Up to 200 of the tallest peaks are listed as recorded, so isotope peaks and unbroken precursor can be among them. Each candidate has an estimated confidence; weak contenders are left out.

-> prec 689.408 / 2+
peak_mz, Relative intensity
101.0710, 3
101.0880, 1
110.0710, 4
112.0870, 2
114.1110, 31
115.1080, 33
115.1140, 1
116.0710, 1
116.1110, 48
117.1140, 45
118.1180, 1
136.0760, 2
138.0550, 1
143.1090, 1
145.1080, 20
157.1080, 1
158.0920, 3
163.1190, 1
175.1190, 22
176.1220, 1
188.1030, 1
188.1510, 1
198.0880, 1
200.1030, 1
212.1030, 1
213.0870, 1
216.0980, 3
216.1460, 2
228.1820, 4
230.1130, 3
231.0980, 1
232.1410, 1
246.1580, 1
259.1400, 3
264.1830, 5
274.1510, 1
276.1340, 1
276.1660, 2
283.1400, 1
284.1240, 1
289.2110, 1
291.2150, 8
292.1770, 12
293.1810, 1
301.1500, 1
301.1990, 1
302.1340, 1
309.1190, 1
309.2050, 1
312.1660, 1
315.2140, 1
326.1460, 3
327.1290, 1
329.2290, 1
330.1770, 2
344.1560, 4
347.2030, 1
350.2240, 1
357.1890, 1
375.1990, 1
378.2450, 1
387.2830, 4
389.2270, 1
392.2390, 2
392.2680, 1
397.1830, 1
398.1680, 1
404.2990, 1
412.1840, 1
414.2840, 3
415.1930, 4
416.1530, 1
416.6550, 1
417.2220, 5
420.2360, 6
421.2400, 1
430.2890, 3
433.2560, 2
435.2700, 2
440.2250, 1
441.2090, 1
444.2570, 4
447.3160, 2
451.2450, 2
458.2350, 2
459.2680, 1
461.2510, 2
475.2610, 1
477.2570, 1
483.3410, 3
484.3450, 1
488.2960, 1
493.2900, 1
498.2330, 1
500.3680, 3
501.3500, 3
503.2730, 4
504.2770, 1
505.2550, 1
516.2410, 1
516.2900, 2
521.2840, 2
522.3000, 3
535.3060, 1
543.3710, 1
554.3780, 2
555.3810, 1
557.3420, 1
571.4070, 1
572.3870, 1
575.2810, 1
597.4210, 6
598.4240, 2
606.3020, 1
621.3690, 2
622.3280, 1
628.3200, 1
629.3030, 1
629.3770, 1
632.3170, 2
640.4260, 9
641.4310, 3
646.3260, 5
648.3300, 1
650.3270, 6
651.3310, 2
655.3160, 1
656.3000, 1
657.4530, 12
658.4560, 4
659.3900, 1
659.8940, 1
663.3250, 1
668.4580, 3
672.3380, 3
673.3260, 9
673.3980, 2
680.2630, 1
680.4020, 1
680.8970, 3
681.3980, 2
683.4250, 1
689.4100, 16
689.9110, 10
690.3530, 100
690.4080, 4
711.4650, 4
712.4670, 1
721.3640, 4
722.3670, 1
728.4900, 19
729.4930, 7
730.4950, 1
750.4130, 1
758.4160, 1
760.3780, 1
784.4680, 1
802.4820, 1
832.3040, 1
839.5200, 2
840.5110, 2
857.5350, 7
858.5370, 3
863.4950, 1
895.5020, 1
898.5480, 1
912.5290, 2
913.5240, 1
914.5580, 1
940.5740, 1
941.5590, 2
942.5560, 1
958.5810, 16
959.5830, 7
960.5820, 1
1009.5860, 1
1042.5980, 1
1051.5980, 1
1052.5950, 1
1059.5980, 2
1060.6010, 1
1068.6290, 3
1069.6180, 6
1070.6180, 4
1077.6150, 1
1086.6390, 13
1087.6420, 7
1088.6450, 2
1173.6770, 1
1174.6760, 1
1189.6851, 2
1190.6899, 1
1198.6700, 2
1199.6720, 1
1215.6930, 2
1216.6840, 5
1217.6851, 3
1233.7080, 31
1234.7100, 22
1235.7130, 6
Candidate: [iTRAQ4plex]-FQTEAPLK[iTRAQ4plex]R (firm)
Molecular formula: C57[13C]6H104N16[15N]2O16
Theoretical neutral mass: 1376.8020 Da
Matched intensity: 56%
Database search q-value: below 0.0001
Protein match: Calcium-transporting ATPase (Atp2b4, E9Q828)
Position in protein: 1111-1119
Protein's organism: Mus musculus
Neutral mass: 1376.801 Da
What each peak is:
116.1110,tag reporter
117.1140,tag reporter
115.1080,tag reporter
114.1110,tag reporter
175.1190,y1
145.1080,whole tag
728.4900,y5
689.4100,p++
958.5810,y7
1086.6390,y8
657.4530,y4
292.1770,b1
689.9110,p++ isotope
640.4260,y4-NH3
1087.6420,y8 isotope
729.4930,y5 isotope
857.5350,y6
959.5830,y7 isotope
1069.6180,y8-NH3
420.2360,b2
650.3270,b4
264.1830,a1
690.4080,p++ 2nd isotope
721.3640,b5
503.2730,b3-H2O
711.4650,y5-NH3
658.4560,y4 isotope
1070.6180,y8-NH3 isotope
483.3410,PLK[iTRAQ4plex] internal
1068.6290,y8-H2O
101.0710,imm(Q)
158.0920,y1-NH3
858.5370,y6 isotope
230.1130,QT internal
680.8970,p-NH3++
641.4310,y4-NH3 isotope
430.2890,y2-NH3
554.3780,APLK[iTRAQ4plex] internal
941.5590,y7-NH3
521.2840,b3
681.3980,p-NH3++ isotope
447.3160,y2
632.3170,b4-H2O
392.2390,a2
1088.6450,y8 2nd isotope
839.5200,y6-H2O
651.3310,b4 isotope
840.5110,y6-NH3
112.0870,imm(R-NH3)
622.3280,a4
712.4670,y5-NH3 isotope
115.1140,tag reporter
293.1810,b1 isotope
722.3670,b5 isotope
421.2400,b2 isotope
118.1180,tag reporter isotope
157.1080,y1-H2O
504.2770,b3-H2O isotope
535.3060,y8-NH3++
942.5560,y7-NH3 isotope
940.5740,y7-H2O
680.4020,p-H2O++
543.3710,y3-NH3
329.2290,y4++
284.1240,TEA-H2O internal
231.0980,TE internal
555.3810,APLK[iTRAQ4plex] internal isotope
212.1030,QT-H2O internal
302.1340,TEA internal
176.1220,y1 isotope
493.2900,a3
960.5820,y7 2nd isotope
730.4950,y5 2nd isotope
484.3450,PLK[iTRAQ4plex] internal isotope
213.0870,TE-H2O internal

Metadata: The sample under study is from Mus musculus. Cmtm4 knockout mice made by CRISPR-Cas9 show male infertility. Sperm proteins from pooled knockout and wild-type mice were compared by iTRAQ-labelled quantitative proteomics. Recorded for this sample: material: sperm; itraq mix: Cmtm4 knockout and wild type. The digestion used trypsin. Which instrument? Q Exactive.